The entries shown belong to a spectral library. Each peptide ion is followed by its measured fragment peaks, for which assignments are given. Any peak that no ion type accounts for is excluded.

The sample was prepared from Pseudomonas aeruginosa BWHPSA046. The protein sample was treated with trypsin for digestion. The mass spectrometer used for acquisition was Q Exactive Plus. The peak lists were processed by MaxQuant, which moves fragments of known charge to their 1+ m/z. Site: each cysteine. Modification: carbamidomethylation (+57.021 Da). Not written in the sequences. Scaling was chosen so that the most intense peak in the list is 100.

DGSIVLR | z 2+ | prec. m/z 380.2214
86.097 100 immonium L/I
88.040 4 a1
145.061 9 a2
173.056 10 b2
173.129 11 int(SI-CO)
175.119 26 y1
201.123 6 int(SI)
242.076 4 b3-H2O
260.089 10 b3
288.202 14 y2
387.272 52 y3
500.356 26 y4
587.388 15 y5
Est. probability: 98%

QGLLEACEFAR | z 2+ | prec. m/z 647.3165
168.076 10 b2-H2O
171.113 7 int(GL)
175.119 25 y1
186.088 22 b2
243.134 12 int(LE)
281.165 9 b3-H2O
282.145 13 b3-NH3
299.172 40 b3
393.224 8 y3
395.232 6 b4-NH3
522.264 11 y4
523.283 7 b5-H2O
682.296 16 y5
753.332 100 y6
864.366 20 y7-H2O
882.377 78 y7
995.456 87 y8
1165.564 11 y10
Est. probability: 99%